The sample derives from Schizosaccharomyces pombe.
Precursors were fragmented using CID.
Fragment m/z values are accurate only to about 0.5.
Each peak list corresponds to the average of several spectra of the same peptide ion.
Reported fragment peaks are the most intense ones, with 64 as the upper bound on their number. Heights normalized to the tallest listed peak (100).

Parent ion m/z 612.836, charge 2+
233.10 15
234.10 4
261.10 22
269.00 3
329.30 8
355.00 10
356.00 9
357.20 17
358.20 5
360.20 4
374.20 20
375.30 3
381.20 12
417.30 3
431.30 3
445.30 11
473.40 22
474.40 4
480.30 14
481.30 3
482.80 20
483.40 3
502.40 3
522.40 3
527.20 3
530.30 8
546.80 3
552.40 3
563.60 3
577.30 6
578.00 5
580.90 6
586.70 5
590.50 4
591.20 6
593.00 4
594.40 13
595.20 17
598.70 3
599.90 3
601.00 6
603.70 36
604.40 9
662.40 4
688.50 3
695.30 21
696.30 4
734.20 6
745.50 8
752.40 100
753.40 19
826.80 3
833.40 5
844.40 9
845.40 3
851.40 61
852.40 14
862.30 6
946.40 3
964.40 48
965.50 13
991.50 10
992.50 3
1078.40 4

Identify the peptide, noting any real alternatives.
1. FIIVGSQVM(+15.99)SK (99%)

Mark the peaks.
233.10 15 a2
234.10 4 y2
261.10 22 b2
269.00 3 ?
329.30 8 ?
355.00 10 ?
356.00 9 ?
357.20 17 b3-NH3
358.20 5 b3-NH3 M+1
360.20 4 ?
374.20 20 b3
375.30 3 b3 M+1
381.20 12 y3
417.30 3 ?
431.30 3 ?
445.30 11 a4
473.40 22 b4
474.40 4 b4 M+1
480.30 14 y4
481.30 3 y4 M+1
482.80 20 y9^2
483.40 3 ?
502.40 3 ?
522.40 3 ?
527.20 3 ?
530.30 8 b5
546.80 3 ?
552.40 3 ?
563.60 3 ?
577.30 6 ?
578.00 5 ?
580.90 6 ?
586.70 5 ?
590.50 4 ?
591.20 6 y5-NH3
593.00 4 ?
594.40 13 ?
595.20 17 ?
598.70 3 ?
599.90 3 ?
601.00 6 ?
603.70 36 precursor-H2O^2
604.40 9 ?
662.40 4 ?
688.50 3 ?
695.30 21 y6
696.30 4 y6 M+1
734.20 6 ?
745.50 8 b7
752.40 100 y7
753.40 19 y7 M+1
826.80 3 ?
833.40 5 y8-H2O
844.40 9 b8
845.40 3 b8 M+1
851.40 61 y8
852.40 14 y8 M+1
862.30 6 ?
946.40 3 y9-H2O
964.40 48 y9
965.50 13 y9 M+1
991.50 10 b9
992.50 3 b9 M+1
1078.40 4 b10

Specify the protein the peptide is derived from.
Mitochondrial import inner membrane translocase subunit tim16 (pam16, Q9C1W5), residues 10 to 20.